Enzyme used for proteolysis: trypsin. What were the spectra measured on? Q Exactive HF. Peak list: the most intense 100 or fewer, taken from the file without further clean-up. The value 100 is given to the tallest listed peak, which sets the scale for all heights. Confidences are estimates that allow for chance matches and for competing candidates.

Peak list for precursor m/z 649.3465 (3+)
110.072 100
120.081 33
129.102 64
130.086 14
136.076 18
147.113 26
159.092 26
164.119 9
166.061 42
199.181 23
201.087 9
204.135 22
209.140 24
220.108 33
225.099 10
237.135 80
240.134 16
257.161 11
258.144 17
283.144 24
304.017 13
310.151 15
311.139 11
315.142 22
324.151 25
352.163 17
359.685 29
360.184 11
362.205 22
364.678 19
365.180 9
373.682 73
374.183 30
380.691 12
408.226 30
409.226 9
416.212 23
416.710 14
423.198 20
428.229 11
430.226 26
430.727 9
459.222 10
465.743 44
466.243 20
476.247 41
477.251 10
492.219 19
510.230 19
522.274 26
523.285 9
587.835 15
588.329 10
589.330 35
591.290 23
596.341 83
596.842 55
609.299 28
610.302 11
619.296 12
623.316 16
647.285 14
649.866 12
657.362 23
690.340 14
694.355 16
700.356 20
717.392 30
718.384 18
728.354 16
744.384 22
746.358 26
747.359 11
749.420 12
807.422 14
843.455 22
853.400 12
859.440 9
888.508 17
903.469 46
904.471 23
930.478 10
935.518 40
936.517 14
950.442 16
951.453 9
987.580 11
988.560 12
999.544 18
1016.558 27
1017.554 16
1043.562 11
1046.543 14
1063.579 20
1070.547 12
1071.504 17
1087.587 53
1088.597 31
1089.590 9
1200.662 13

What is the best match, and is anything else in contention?
VHDAVSHIALWQINSQK
Conf.: 0.99
Other possibilities: none found

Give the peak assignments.
- y1+, 147.113
- y3+, 362.205
- y4+, 476.247
- y5+, 589.330
- y6+, 717.392
- y7+, 903.469
- y8+, 1016.558
- y9+, 1087.587
- y10+, 1200.662
- b2+, 237.135
- b3+, 352.163
- b4+, 423.198
- b5+, 522.274
- b6+, 609.299
- b7+, 746.358
- b7++, 373.682
- b8+, 859.440
- b8++, 430.226
- b9+, 930.478
- b9++, 465.743
- b10+, 1043.562
- y1-H2O+, 129.102
- y1-NH3+, 130.086
- y2-H2O+, 257.161
- y2-NH3+, 258.144
- y4-NH3+, 459.222
- y6-NH3+, 700.356
- b6-H2O+, 591.290
- b7-H2O+, 728.354
- b7-H2O++, 364.678
- a2+, 209.140
- internal SH, 225.099
- internal WQ, 315.142
- internal LWQ, 428.229
- imm. H, 110.072
- imm. W, 159.092
- b7-H2O++ iso1, 365.180
- b7++ iso1, 374.183
- b8++ iso1, 430.727
- b9++ iso1, 466.243
- y4+ iso1, 477.251
- b6+ iso1, 610.302
- b7+ iso1, 747.359
- y7+ iso1, 904.471
- y8+ iso1, 1017.554
- y9+ iso1, 1088.597
- y9+ iso2, 1089.590

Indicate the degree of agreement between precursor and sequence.
Calculation gives m/z 649.3463, hence an error of +0.3 ppm.

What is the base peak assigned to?
m/z 110.072 is assigned as imm. H, that is, the immonium ion of histidine.

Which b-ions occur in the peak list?
b2, b3, b4, b5, b6, b7, b8, b9 and b10.